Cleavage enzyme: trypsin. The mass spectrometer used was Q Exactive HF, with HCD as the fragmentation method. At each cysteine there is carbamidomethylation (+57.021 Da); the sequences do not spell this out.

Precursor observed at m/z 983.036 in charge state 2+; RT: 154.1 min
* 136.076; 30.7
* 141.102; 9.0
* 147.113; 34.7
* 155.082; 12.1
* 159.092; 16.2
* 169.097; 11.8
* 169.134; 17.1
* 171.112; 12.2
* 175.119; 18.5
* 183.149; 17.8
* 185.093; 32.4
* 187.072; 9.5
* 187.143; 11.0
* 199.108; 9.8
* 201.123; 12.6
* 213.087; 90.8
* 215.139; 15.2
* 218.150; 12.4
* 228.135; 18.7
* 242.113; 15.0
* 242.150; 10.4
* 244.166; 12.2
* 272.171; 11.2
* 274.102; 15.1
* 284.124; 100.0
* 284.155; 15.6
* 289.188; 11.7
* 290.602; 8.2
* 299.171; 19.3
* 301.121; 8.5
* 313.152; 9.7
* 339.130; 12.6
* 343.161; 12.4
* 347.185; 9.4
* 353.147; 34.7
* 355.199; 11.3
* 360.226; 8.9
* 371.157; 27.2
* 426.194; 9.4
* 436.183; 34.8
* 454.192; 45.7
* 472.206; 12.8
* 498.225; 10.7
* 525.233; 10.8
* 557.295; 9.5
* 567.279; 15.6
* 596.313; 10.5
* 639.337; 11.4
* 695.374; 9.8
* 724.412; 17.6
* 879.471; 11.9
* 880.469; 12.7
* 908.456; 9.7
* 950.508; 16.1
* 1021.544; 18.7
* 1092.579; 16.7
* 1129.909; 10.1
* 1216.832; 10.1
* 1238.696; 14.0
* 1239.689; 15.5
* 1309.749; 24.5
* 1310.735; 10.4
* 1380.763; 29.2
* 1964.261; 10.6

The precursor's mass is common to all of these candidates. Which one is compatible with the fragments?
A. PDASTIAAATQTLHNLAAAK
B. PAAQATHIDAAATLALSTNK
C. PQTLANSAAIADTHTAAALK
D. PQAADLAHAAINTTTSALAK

Selected: A, PDASTIAAATQTLHNLAAAK.

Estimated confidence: 0.99
Interpreted peaks:
m/z 147.113: y1
m/z 185.093: a2
m/z 187.072: DA internal
m/z 187.143: TI-CO internal
m/z 201.123: y2-NH3
m/z 213.087: b2
m/z 215.139: TI internal
m/z 218.150: y2
m/z 228.135: NL internal
m/z 274.102: DAS internal
m/z 284.124: b3
m/z 289.188: y3
m/z 299.171: NLA internal
m/z 343.161: a4
m/z 353.147: b4-H2O
m/z 360.226: y4
m/z 371.157: b4
m/z 454.192: b5-H2O
m/z 472.206: b5
m/z 567.279: b6-H2O
m/z 724.412: y7
m/z 1238.696: y12
m/z 1239.689: y12 iso1
m/z 1380.763: y14